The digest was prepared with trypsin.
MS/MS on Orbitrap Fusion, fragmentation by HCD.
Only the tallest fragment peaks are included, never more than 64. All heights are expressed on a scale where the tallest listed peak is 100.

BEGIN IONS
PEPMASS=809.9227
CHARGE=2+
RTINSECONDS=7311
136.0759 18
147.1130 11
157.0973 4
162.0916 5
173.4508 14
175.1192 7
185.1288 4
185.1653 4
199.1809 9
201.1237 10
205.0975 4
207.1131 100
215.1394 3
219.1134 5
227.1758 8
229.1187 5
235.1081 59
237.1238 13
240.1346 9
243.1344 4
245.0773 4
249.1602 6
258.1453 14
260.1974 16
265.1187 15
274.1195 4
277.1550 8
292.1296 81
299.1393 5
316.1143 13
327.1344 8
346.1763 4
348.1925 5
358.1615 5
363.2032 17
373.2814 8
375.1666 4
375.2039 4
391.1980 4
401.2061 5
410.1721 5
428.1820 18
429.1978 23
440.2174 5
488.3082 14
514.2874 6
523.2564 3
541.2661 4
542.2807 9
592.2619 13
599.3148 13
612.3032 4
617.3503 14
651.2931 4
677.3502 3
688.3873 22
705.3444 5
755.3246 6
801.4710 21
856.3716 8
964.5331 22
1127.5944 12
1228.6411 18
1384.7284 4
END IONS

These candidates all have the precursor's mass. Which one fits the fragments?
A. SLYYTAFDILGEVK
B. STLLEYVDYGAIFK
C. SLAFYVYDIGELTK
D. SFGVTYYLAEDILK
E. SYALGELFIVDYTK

The peptide is SFGVTYYLAEDILK (D).

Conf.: 0.99
Ion assignments: Y immonium at 136.0759 | y1 at 147.1130 | internal-GV at 157.0973 | internal-LA at 185.1288 | internal-IL-CO at 199.1809 | internal-VT at 201.1237 | internal-FG at 205.0975 | a2 at 207.1131 | internal-IL at 227.1758 | internal-DI at 229.1187 | b2 at 235.1081 | internal-TY-CO at 237.1238 | internal-GVT-H2O at 240.1346 | internal-ED at 245.0773 | internal-YL-CO at 249.1602 | internal-GVT at 258.1453 | y2 at 260.1974 | internal-TY at 265.1187 | b3-H2O at 274.1195 | internal-YL at 277.1550 | b3 at 292.1296 | internal-YY-CO at 299.1393 | internal-AED at 316.1143 | internal-YY at 327.1344 | internal-YLA at 348.1925 | internal-EDI at 358.1615 | a4 at 363.2032 | y3 at 373.2814 | b4 at 391.1980 | internal-TYY-H2O at 410.1721 | internal-TYY at 428.1820 | internal-LAED at 429.1978 | internal-YYL at 440.2174 | y4 at 488.3082 | internal-TYYL at 541.2661 | y5 at 617.3503 | y6 at 688.3873 | y7 at 801.4710 | y8 at 964.5331 | y9 at 1127.5944 | y10 at 1228.6411 | y12 at 1384.7284